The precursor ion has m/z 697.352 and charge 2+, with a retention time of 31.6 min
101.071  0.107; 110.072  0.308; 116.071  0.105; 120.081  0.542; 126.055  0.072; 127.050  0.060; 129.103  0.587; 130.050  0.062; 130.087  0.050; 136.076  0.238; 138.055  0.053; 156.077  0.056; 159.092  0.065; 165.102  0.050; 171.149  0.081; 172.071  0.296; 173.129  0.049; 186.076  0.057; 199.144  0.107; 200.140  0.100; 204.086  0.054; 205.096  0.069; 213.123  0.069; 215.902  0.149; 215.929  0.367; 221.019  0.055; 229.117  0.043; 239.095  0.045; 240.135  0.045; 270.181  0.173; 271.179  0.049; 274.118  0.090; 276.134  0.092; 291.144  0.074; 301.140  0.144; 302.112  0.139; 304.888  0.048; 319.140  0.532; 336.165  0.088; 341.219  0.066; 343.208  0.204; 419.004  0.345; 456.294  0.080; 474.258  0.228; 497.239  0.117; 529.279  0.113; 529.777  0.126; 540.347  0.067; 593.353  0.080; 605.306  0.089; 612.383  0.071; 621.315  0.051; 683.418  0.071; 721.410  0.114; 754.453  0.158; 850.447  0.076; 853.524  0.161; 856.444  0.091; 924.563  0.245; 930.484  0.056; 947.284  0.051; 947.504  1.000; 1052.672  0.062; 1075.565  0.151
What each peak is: {"343.208": "y3", "456.294": "y4", "593.353": "y5", "721.410": "y7", "850.447": "y8", "947.504": "y9", "474.258": "y9²⁺", "1075.565": "y10", "172.071": "b2", "319.140": "b3", "930.484": "y9-NH3", "529.279": "y10-H2O²⁺", "529.777": "y10-NH3²⁺", "302.112": "b3-NH3", "291.144": "a3", "205.096": "GF internal", "276.134": "FQ internal", "605.306": "PEGAHL internal", "101.071": "imm(Q)", "110.072": "imm(H)", "120.081": "imm(F)"}
Proposed peptides:
1. NGFQPEGAHLPRA, 99%
Modifications: none | Elemental formula: C61H92N20O18 | Intensity explained: 48% | Neutral mass: 1392.689 Da

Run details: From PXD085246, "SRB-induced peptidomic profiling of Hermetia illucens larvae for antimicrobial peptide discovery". Origin (species): Hermetia illucens. Experimental condition: material: whole larvae; time: fifth-instar larvae, 24 h after challenge; treatment: untreated control; extract: 8 M urea lysate, ultrafiltration filtrate (peptides). The workflow contained no protease digestion step. Run on Q Exactive HF-X, fragmented with HCD.